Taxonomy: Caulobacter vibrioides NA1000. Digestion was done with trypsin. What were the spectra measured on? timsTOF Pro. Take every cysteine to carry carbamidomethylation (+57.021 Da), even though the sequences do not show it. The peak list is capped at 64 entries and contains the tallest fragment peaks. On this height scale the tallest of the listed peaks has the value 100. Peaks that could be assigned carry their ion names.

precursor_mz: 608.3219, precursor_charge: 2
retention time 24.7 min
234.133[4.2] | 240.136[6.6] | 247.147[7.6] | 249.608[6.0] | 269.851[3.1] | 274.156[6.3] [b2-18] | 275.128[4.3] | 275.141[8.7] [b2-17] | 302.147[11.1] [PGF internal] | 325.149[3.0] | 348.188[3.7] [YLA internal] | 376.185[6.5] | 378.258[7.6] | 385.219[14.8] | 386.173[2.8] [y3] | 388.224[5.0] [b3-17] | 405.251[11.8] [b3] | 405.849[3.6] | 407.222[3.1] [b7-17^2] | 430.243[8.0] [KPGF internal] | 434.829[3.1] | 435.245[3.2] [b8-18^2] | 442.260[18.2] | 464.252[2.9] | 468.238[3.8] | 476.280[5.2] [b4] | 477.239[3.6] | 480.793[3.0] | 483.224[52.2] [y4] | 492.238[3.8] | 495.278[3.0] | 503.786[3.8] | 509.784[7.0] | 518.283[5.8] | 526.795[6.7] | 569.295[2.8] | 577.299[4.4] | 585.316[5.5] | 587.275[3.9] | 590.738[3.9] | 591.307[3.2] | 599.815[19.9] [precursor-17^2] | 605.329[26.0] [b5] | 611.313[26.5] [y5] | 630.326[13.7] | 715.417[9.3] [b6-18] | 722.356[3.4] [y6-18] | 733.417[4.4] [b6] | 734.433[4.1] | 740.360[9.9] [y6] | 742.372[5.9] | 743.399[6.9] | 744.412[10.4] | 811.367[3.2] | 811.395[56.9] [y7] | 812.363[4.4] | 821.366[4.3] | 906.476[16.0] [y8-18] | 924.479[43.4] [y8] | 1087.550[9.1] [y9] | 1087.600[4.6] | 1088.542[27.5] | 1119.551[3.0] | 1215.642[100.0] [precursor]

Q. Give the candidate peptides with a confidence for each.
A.
* KYLAEKPGFY: near certain

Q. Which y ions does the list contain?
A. y3, y4, y5, y6, y7, y8 and y9.

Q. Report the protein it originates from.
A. Adenosylhomocysteinase (ahcY, Q9ABH0), residues 167 to 176.

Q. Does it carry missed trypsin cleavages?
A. Missed cleavage count: 1; located after K1.